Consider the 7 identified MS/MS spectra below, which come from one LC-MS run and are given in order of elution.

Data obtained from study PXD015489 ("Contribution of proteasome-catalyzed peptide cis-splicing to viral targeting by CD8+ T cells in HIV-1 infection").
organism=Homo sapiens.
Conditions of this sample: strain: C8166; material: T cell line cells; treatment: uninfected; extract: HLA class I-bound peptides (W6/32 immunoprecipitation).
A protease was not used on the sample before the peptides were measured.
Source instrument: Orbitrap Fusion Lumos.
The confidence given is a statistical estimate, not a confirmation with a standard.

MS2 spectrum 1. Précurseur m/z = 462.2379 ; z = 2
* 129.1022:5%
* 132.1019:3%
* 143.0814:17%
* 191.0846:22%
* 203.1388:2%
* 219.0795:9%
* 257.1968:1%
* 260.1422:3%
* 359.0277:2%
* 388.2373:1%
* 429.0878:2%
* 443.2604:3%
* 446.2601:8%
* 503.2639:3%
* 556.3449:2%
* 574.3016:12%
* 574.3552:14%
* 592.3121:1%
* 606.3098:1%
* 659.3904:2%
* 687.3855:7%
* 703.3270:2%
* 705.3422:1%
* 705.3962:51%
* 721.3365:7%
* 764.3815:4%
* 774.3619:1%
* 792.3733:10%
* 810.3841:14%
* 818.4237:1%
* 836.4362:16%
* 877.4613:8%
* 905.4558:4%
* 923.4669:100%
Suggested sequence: SMMKKDAL (0.99)
Modifications: none
Molecular formula: C38H70N10O12S2
From protein: Transcription factor JunD (JUND, P17535)
Residues: 43-50
Order not shown by the fragments: none
What each peak is:
| m/z | ion |
|---|---|
| 132.10 | y1 |
| 191.08 | a2 |
| 203.14 | y2 |
| 219.08 | b2 |
| 257.20 | KK internal |
| 260.14 | MK internal |
| 388.24 | MKK internal |
| 443.26 | KKDA internal |
| 446.26 | y4 |
| 503.26 | MKKD internal |
| 556.34 | y5-H2O |
| 574.36 | y5 |
| 606.31 | b5 |
| 687.39 | y6-H2O |
| 703.33 | b6-H2O |
| 705.40 | y6 |
| 721.34 | b6 |
| 764.38 | a7 |
| 774.36 | b7-H2O |
| 792.37 | b7 |
| 818.42 | y7-H2O |
| 836.44 | y7 |
| 923.47 | p |

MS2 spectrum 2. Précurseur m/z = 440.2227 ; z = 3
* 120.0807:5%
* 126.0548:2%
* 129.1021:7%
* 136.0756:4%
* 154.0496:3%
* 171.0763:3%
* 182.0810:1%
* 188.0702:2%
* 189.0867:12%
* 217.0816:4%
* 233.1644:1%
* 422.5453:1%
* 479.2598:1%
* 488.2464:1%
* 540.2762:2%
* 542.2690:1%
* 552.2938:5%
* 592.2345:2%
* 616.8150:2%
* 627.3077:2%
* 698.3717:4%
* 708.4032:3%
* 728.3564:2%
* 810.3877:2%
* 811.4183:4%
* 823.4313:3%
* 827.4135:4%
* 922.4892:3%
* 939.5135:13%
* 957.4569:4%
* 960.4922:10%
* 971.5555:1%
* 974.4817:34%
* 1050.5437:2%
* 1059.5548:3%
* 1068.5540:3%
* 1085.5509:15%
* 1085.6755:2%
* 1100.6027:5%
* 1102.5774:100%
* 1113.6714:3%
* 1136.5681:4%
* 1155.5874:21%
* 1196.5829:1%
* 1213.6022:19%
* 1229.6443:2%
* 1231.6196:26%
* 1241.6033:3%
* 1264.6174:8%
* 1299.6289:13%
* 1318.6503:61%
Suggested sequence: SEKFERFRGY (0.99)
Modifications: none
Molecular formula: C60H87N17O17
From protein: Phosphatidylinositol 4,5-bisphosphate 3-kinase catalytic subunit delta isoform (PIK3CD, O00329)
Residues: 950-959
Order not shown by the fragments: F7-G9
What each peak is:
| m/z | ion |
|---|---|
| 120.08 | immonium F |
| 136.08 | immonium Y |
| 182.08 | y1 |
| 189.09 | a2 |
| 217.08 | b2 |
| 542.27 | y4 |
| 698.37 | y5 |
| 810.39 | y6-NH3 |
| 827.41 | y6 |
| 957.46 | y7-NH3 |
| 974.48 | y7 |
| 1085.55 | y8-NH3 |
| 1102.58 | y8 |
| 1213.60 | y9-H2O |
| 1231.62 | y9 |
| 1318.65 | p |
Another precursor seems to contribute: EEVHDLERKY [z=3] - y5 708.40, y6 823.43, y7 960.49, y8 1059.55, b9 1136.57

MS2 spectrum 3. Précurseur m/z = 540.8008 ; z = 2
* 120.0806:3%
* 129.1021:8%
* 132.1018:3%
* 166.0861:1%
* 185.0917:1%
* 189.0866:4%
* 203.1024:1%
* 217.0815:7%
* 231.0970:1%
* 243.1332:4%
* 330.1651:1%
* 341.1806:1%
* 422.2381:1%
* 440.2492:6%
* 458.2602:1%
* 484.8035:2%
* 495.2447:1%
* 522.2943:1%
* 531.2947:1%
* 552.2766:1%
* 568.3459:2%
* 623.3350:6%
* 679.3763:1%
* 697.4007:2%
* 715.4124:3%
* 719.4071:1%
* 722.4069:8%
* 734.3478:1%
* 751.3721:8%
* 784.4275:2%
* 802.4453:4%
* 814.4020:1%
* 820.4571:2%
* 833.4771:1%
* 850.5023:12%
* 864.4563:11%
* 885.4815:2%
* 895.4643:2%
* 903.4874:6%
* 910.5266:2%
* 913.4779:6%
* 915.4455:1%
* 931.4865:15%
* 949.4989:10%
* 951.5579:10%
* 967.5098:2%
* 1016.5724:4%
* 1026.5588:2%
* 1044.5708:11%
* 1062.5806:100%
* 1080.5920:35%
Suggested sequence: ETKVKFSEL (0.99)
Modifications: none
Molecular formula: C49H81N11O16
From protein: Probable bifunctional dTTP/UTP pyrophosphatase/methyltransferase protein (ASMTL, O95671)
Residues: 147-155
Order not shown by the fragments: F6-S7
What each peak is:
| m/z | ion |
|---|---|
| 120.08 | immonium F |
| 132.10 | y1 |
| 203.10 | a2 |
| 231.10 | b2 |
| 243.13 | y2-H2O |
| 330.17 | y3-H2O |
| 341.18 | b3-H2O |
| 440.25 | b4-H2O |
| 458.26 | b4 |
| 495.24 | y4 |
| 568.35 | b5-H2O |
| 623.34 | y5 |
| 715.41 | b6-H2O |
| 722.41 | y6 |
| 802.45 | b7-H2O |
| 820.46 | b7 |
| 833.48 | y7-NH3 |
| 850.50 | y7 |
| 931.49 | b8-H2O |
| 949.50 | b8 |
| 951.56 | y8 |
| 1080.59 | p |
Another precursor seems to contribute: SELQARETF [z=2] - y1 166.09, b2 217.08, y4 552.28, y6 751.37, b7 814.40, y7 864.46

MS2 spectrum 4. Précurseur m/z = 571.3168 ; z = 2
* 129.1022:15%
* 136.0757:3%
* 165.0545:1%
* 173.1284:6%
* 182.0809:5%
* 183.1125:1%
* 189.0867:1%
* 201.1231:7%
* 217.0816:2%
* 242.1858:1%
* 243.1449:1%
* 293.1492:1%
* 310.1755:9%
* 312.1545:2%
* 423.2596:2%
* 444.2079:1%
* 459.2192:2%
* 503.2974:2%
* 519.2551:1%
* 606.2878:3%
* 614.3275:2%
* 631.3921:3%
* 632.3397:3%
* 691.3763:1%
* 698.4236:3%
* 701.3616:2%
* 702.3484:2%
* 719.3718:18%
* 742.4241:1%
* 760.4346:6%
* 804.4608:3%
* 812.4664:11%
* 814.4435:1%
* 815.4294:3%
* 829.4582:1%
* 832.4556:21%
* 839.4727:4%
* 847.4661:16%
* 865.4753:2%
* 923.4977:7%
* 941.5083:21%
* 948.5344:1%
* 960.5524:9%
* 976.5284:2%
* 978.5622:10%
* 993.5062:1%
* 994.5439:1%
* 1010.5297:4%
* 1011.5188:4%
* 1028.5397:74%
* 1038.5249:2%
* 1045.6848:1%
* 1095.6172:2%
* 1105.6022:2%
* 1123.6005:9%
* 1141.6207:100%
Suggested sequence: ISENKFLKY (0.99)
Modifications: none
Molecular formula: C54H84N12O15
From protein: Poly(A) RNA polymerase, mitochondrial (MTPAP, Q9NVV4)
Residues: 86-94
Order not shown by the fragments: K5-F6
What each peak is:
| m/z | ion |
|---|---|
| 136.08 | immonium Y |
| 173.13 | a2 |
| 182.08 | y1 |
| 183.11 | b2-H2O |
| 189.09 | SE-CO internal |
| 201.12 | b2 |
| 217.08 | SE internal |
| 242.19 | LK internal |
| 243.14 | NK internal |
| 293.15 | y2-NH3 |
| 310.18 | y2 |
| 312.15 | b3-H2O |
| 423.26 | y3 |
| 444.21 | b4 |
| 459.22 | SENK internal |
| 503.30 | NKFL internal |
| 519.26 | ENKF internal |
| 691.38 | a6 |
| 698.42 | y5 |
| 701.36 | b6-H2O |
| 702.35 | b6-NH3 |
| 719.37 | b6 |
| 804.46 | a7 |
| 812.47 | y6 |
| 814.44 | b7-H2O |
| 815.43 | b7-NH3 |
| 832.46 | b7 |
| 923.50 | y7-H2O |
| 941.51 | y7 |
| 960.55 | b8 |
| 1010.53 | y8-H2O |
| 1011.52 | y8-NH3 |
| 1028.54 | y8 |
| 1141.62 | p |

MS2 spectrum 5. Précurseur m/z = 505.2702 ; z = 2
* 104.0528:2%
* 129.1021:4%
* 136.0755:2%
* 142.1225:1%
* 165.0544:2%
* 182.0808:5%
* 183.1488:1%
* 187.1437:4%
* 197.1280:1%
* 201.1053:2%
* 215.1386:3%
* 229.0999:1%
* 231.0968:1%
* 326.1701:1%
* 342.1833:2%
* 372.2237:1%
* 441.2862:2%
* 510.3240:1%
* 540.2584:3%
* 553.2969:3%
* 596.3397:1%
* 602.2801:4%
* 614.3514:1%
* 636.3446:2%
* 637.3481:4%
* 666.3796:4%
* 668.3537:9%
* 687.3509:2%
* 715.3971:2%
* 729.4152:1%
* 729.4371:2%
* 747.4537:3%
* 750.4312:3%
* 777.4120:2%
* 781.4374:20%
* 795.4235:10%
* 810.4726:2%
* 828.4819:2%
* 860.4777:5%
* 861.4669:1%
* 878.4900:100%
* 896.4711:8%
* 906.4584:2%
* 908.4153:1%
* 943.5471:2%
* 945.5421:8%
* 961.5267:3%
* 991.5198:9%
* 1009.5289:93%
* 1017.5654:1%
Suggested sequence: MPLKRFSM (0.99)
Modifications: none
Molecular formula: C45H76N12O10S2
From protein: Fasciculation and elongation protein zeta-1 (FEZ1, Q99689)
Residues: 310-317
Order not shown by the fragments: R5-S7
What each peak is:
| m/z | ion |
|---|---|
| 104.05 | immonium M |
| 201.11 | a2 |
| 229.10 | b2 |
| 326.17 | y5-NH3++ |
| 342.18 | b3 |
| 540.26 | y4 |
| 668.35 | y5 |
| 729.44 | PLKRFS internal |
| 781.44 | y6 |
| 860.48 | b7 |
| 861.47 | y7-NH3 |
| 878.49 | y7 |
| 1009.53 | p |
Another precursor seems to contribute: LTEIKGSVY [z=2] - y1 182.08, b2 215.14, y5 553.30, y6 666.38, b7 729.42, y7 795.42, b8 828.48, y8 896.47

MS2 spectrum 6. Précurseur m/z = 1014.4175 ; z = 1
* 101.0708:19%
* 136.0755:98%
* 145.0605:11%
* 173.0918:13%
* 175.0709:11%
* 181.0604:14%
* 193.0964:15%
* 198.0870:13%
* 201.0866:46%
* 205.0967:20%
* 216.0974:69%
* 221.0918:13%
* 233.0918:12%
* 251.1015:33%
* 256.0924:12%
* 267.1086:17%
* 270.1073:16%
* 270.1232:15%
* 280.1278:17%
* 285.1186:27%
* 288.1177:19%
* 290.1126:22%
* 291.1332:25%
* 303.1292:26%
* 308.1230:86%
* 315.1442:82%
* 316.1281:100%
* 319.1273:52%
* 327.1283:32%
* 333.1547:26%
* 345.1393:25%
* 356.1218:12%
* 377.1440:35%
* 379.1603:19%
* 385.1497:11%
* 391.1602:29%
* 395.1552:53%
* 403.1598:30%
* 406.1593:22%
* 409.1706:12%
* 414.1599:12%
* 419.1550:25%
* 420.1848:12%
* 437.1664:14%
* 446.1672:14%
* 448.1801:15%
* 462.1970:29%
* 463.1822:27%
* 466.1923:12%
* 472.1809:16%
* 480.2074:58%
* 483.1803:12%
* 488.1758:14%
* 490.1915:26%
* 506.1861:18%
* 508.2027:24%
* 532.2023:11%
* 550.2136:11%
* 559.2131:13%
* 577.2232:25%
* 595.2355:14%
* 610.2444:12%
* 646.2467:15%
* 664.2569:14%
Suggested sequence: AESGYSSQW (0.99)
Modifications: none
Molecular formula: C44H59N11O17
From protein: Pre-mRNA-splicing factor ATP-dependent RNA helicase DHX16 (DHX16, O60231)
Residues: 889-897
Order not shown by the fragments: A1-E2
What each peak is:
| m/z | ion |
|---|---|
| 101.07 | immonium Q |
| 136.08 | immonium Y |
| 173.09 | a2 |
| 201.09 | b2 |
| 205.10 | y1 |
| 285.12 | SSQ-H2O internal |
| 288.12 | b3 |
| 290.11 | SGY-H2O internal |
| 303.13 | SSQ internal |
| 308.12 | SGY internal |
| 315.14 | y2-H2O |
| 327.13 | b4-H2O |
| 333.15 | y2 |
| 345.14 | b4 |
| 395.16 | SGYS internal |
| 420.18 | y3 |
| 437.17 | ESGY internal |
| 466.19 | YSSQ internal |
| 480.21 | a5 |
| 490.19 | b5-H2O |
| 508.20 | b5 |
| 577.22 | b6-H2O |
| 595.24 | b6 |
| 664.26 | b7-H2O |

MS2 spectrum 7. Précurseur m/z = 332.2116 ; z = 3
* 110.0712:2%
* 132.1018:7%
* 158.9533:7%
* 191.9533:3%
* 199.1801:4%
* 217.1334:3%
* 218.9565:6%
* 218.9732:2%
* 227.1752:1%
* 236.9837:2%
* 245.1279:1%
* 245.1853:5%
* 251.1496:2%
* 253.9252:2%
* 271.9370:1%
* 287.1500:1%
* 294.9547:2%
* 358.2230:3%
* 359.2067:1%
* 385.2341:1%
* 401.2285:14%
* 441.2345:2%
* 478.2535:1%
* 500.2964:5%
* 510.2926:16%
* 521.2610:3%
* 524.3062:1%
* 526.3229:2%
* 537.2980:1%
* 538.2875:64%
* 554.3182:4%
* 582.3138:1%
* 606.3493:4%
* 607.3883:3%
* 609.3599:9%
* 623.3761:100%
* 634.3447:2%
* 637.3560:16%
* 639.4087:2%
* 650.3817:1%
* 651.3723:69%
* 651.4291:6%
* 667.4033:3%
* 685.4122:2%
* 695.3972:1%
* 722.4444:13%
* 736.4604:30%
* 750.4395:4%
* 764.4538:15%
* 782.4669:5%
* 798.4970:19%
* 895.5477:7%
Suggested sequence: VPFRHLLL (0.90)
Modifications: none
Molecular formula: C49H79N13O9
From protein: T-cell surface glycoprotein CD4 (CD4, P01730)
Residues: 5-12
Order not shown by the fragments: none
What each peak is:
| m/z | ion |
|---|---|
| 110.07 | immonium H |
| 132.10 | y1 |
| 227.18 | y2-H2O |
| 245.19 | y2 |
| 500.30 | b4 |
| 609.36 | a5 |
| 637.36 | b5 |
| 651.43 | y5 |
| 722.44 | a6 |
| 750.44 | b6 |
| 798.50 | y6 |
| 895.55 | y7 |